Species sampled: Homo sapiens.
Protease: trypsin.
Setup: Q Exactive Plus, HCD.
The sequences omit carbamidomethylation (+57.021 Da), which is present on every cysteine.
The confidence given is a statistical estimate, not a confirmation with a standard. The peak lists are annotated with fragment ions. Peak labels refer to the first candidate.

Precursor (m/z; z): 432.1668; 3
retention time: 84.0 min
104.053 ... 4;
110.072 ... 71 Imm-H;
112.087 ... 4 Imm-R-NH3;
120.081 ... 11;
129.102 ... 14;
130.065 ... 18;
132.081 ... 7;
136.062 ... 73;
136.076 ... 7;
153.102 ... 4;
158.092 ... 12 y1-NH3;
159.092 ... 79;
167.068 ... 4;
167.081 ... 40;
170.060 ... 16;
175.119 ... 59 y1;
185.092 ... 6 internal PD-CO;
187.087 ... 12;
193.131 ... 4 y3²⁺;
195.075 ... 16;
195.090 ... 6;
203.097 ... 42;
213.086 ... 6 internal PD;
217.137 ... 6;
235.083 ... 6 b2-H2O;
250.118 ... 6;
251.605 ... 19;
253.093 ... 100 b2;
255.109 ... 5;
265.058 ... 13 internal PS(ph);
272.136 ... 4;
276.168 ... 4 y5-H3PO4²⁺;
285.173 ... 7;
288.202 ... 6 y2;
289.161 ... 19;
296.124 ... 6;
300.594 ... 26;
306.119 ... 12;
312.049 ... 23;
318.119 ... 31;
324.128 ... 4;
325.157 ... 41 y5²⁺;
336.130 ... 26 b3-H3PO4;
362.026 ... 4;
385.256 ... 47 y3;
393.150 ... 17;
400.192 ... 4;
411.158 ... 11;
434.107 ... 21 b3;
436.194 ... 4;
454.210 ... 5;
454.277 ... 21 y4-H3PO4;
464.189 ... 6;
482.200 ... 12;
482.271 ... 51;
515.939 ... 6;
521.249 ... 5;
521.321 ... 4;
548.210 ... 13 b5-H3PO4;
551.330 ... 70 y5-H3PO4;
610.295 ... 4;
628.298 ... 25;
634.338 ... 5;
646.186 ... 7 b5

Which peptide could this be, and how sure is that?
  HDT(ph)PDPS(ph)PLR	99%

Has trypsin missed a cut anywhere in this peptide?
Missed sites: 0.